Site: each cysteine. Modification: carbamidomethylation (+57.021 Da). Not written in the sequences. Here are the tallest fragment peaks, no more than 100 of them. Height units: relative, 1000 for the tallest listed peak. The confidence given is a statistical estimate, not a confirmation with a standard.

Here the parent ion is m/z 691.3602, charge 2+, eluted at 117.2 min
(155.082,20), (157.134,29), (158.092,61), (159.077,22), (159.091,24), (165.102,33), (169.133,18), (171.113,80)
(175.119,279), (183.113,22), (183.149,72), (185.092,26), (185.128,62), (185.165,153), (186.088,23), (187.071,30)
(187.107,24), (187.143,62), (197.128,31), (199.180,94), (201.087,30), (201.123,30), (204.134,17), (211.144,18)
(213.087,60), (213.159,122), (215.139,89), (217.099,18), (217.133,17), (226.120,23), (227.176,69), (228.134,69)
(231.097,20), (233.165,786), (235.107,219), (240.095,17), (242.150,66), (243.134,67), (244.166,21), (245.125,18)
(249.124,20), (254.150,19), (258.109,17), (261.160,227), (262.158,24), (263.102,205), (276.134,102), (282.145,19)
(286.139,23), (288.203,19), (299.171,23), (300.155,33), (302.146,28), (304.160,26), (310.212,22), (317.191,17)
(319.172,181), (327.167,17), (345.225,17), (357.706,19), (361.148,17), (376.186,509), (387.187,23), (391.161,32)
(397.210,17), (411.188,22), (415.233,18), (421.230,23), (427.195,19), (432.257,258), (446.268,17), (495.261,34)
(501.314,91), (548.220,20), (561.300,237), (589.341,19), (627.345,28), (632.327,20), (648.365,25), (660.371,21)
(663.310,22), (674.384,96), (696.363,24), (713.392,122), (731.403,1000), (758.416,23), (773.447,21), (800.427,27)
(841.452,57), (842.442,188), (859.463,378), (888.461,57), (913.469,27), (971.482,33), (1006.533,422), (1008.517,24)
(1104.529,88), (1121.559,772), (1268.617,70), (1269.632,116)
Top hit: LFDFQGLELGSR [high, 99%]
Calculated mass: 1380.7038 Da
Precursor mass error: +1.5 ppm
From protein: tRNA-cytidine(32) 2-sulfurtransferase (ttcA, Q5LW09)
Residues: 270-281
Residues the ladder does not order: G10-S11
Fragment assignments: 158.092 = y1-NH3 | 171.113 = int. GL | 175.119 = y1 | 186.088 = int. QG | 215.139 = int. LE-CO | 233.165 = a2 | 235.107 = int. FD-CO | 243.134 = int. LE | 245.125 = y2-NH3 | 261.160 = b2 | 263.102 = int. FD | 276.134 = int. FQ | 282.145 = int. GLE-H2O | 299.171 = int. QGL | 300.155 = int. GLE | 302.146 = y3-NH3 | 319.172 = y3 | 376.186 = b3 | 387.187 = int. ELGS | 391.161 = int. DFQ | 415.233 = y4-NH3 | 421.230 = y8-H2O^2+ | 432.257 = y4 | 495.261 = y9-NH3^2+ | 561.300 = y5 | 674.384 = y6 | 713.392 = y7-H2O | 731.403 = y7 | 841.452 = y8-H2O | 842.442 = y8-NH3 | 859.463 = y8 | 1006.533 = y9 | 1104.529 = y10-NH3 | 1121.559 = y10 | 1268.617 = y11

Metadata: Organisms in this study: Alteromonas macleodii and Ruegeria pomeroyi DSS-3. Recorded for this sample: strain: DSS-3; material: cells; medium: acetate. The peptides result from digestion with trypsin. Note that the instrument was Orbitrap Fusion.